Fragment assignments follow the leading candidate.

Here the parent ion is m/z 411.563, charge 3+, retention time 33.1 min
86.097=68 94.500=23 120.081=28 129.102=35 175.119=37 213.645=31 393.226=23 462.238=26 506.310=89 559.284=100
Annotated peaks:
* 86.10 = immonium L/I
* 175.12 = y1
* 462.24 = y4
* 506.31 = b5
* 559.28 = y5
Leading candidate: HILAAPAPATDR
Est. probability: 0.90
Elemental formula: C54H89N17O16; Monoisotopic mass: 1231.6673 Da; Explained intensity: 70%; Measured neutral mass: 1231.667 Da

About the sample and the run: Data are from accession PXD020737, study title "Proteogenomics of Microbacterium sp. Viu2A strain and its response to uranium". Biological source: Microbacterium sp. Sample conditions: strain: Viu2A. The enzyme used for digestion was trypsin. Acquired on Q Exactive HF.